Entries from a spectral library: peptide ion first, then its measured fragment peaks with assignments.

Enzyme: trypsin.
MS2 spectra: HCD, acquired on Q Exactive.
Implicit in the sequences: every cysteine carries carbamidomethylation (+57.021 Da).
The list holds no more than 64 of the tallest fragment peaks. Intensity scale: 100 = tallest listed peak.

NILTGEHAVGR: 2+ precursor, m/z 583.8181
[84.081,6]
[86.097,100] [immonium L/I]
[87.056,2] [a1]
[88.040,3]
[91.824,2]
[104.389,2]
[110.071,4] [immonium H]
[125.107,2]
[129.102,7]
[130.086,3]
[141.102,4]
[147.113,6]
[155.118,11]
[173.128,13]
[175.119,4] [y1]
[183.113,12]
[187.144,2] [internal LT-CO]
[199.180,2]
[200.139,97] [a2]
[201.123,14]
[211.107,2] [b2-NH3]
[215.139,4] [internal LT]
[228.134,46] [b2]
[229.119,2]
[230.150,2]
[232.140,6] [y2]
[270.156,3] [y5++]
[282.180,2]
[294.148,8]
[298.139,6]
[316.150,8]
[329.218,2]
[331.208,3] [y3]
[341.218,8] [b3]
[345.104,2]
[363.187,4] [y7++]
[393.217,3]
[402.246,6] [y4]
[404.707,2] [y8-H2O++]
[413.712,8] [y8++]
[418.704,2]
[444.246,2]
[461.249,3] [y9-H2O++]
[470.254,13] [y9++]
[508.243,2]
[526.796,2] [y10++]
[531.788,4]
[539.305,12] [y5]
[575.305,2] [precursor-NH3++]
[623.271,3]
[668.347,3] [y6]
[673.316,4]
[725.368,18] [y7]
[737.313,6]
[786.397,3]
[826.416,37] [y8]
[850.397,3]
[901.425,5]
[921.489,2] [y9-H2O]
[922.486,3]
[939.500,37] [y9]
[965.424,4]
[988.457,4]
[1052.457,4]
Conf.: 99%

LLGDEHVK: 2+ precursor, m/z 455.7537
[70.066,1]
[72.081,3] [immonium V]
[84.081,4] [immonium K-NH3]
[86.097,100] [immonium L/I]
[110.072,7] [immonium H]
[129.102,6] [y1-H2O]
[130.086,2] [y1-NH3]
[136.076,1]
[147.113,3] [y1]
[199.180,37] [a2]
[227.175,6] [b2]
[237.135,2] [internal HV]
[246.181,2] [y2]
[267.108,3] [internal EH]
[366.177,1] [internal EHV]
[383.240,3] [y3]
[399.211,2] [y7++]
[411.162,3]
[439.157,8] [internal GDEH]
[510.231,4]
[512.283,5] [y4]
[524.246,1]
[538.226,8]
[552.241,2]
[627.310,1] [y5]
[651.310,2]
[684.331,23] [y6]
[797.415,7] [y7]
Conf.: 99%

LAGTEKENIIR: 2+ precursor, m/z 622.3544
[86.097,66] [immonium L/I]
[88.040,4]
[101.108,5] [immonium K]
[102.055,6] [immonium E]
[129.102,75]
[130.086,14]
[131.082,4] [internal GT-CO]
[141.065,3] [internal GT-H2O]
[147.113,30]
[157.133,35] [a2]
[158.092,4] [y1-NH3]
[159.076,6] [internal GT]
[170.092,8]
[175.119,38] [y1]
[181.061,21]
[182.069,4]
[185.128,26] [b2]
[198.087,6]
[212.103,4] [internal AGT-H2O]
[230.113,4] [internal AGT]
[240.134,7]
[242.150,9] [b3]
[245.059,6]
[251.066,6]
[257.197,8]
[260.197,10]
[262.085,16]
[270.108,4]
[288.203,7] [y2]
[325.186,5] [b4-H2O]
[338.182,11]
[357.074,3]
[359.264,8]
[386.737,7] [y6++]
[391.127,3]
[451.259,4] [y7++]
[501.794,20]
[515.330,14] [y4]
[521.288,16] [y9-H2O++]
[524.245,9]
[530.293,34] [y9++]
[556.802,11] [y10-H2O++]
[556.839,5]
[557.334,5]
[565.809,23] [y10++]
[565.843,100]
[566.312,24] [y10++ isotope]
[604.835,6]
[611.278,21]
[613.349,14] [precursor-H2O++]
[644.372,24] [y5]
[724.362,16]
[772.471,24] [y6]
[853.404,15]
[856.479,4]
[871.489,14]
[874.487,35]
[901.509,21] [y7]
[982.446,20]
[984.569,12]
[1002.579,20]
[1041.572,3] [y9-H2O]
[1059.578,29] [y9]
[1130.615,7] [y10]
Conf.: 99%

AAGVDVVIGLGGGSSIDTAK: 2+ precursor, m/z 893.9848
[129.102,33] [y1-H2O]
[130.086,8] [y1-NH3]
[136.076,14]
[143.081,11] [b2]
[147.113,18] [y1]
[171.076,10]
[175.119,9]
[185.165,15] [internal VI-CO]
[187.108,9] [internal VD-CO]
[189.087,11]
[197.128,7]
[199.180,8]
[200.103,22] [b3]
[200.139,8] [y2-H2O]
[201.123,6] [y2-NH3]
[213.160,25] [internal VI]
[215.103,11] [internal VD]
[218.150,10] [y2]
[228.134,12] [internal AGV]
[242.149,9]
[270.145,19]
[271.176,24] [a4]
[272.124,20] [internal GVD]
[299.171,18] [b4]
[314.170,15] [internal VDV]
[315.130,9]
[319.198,14] [y3]
[343.161,25] [internal AGVD]
[353.219,9]
[357.176,8]
[368.193,13]
[371.191,11] [internal GVDV]
[396.188,26] [b5-H2O]
[414.198,42] [b5]
[414.235,8]
[434.225,23] [y4]
[442.230,14]
[468.245,17]
[470.260,7]
[485.272,16] [a6]
[495.257,13] [b6-H2O]
[513.267,51] [b6]
[541.299,8]
[547.309,9] [y5]
[567.313,7]
[584.342,9] [a7]
[612.336,18] [b7]
[626.349,10]
[634.340,8] [y6]
[745.410,7]
[778.395,11] [y8]
[835.415,21] [y9]
[1005.522,20] [y11]
[1021.516,17]
[1044.533,8] [y12-H2O]
[1062.542,100] [y12]
[1175.627,73] [y13]
[1184.586,12]
[1274.696,40] [y14]
[1299.612,11]
[1373.765,7] [y15]
[1414.636,11]
[1488.790,13] [y16]
[1501.668,27]
Conf.: 99%

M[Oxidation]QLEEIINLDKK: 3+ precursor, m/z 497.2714
[115.087,9]
[120.081,12]
[129.102,92] [y1-H2O]
[130.086,18] [y1-NH3]
[136.076,23]
[143.082,9]
[143.118,7]
[147.113,35] [y1]
[165.069,41]
[185.165,7]
[195.076,7]
[197.128,13]
[199.180,11]
[200.139,17] [internal IN-CO]
[212.103,13] [b2-CH4SO]
[215.139,21] [internal LE-CO]
[226.118,20]
[228.134,43] [internal IN]
[235.107,6]
[241.081,9] [internal EE-H2O]
[243.134,21] [internal LE]
[244.129,27] [internal DK]
[252.134,7]
[257.197,11] [y2-H2O]
[258.145,6]
[259.075,11] [b2-NH3]
[259.092,15] [internal EE]
[275.208,75] [y2]
[276.101,46] [b2]
[280.129,14]
[294.181,6]
[309.184,7] [y5++]
[325.187,10] [b3-CH4SO]
[326.171,6]
[343.161,13] [internal NLD]
[354.166,8] [internal LEE-H2O]
[357.213,8] [y6-NH3++]
[365.727,13] [y6++]
[372.177,15] [internal LEE]
[372.223,6] [y3-H2O]
[389.185,38] [b3]
[390.234,29] [y3]
[454.229,11] [b4-CH4SO]
[456.246,7] [internal INLD]
[472.277,6]
[501.200,6] [b4-NH3]
[503.319,26] [y4]
[518.228,25] [b4]
[542.306,8] [y9-H2O++]
[583.272,20] [b5-CH4SO]
[600.335,25] [y5-NH3]
[612.232,8]
[617.361,100] [y5]
[630.242,9] [b5-NH3]
[637.356,7]
[647.270,48] [b5]
[696.356,18] [b6-CH4SO]
[713.418,10] [y6-NH3]
[730.445,44] [y6]
[732.358,6] [a6]
[738.402,14]
[760.353,16] [b6]
[843.529,8] [y7]
[972.575,6] [y8]
Conf.: 99%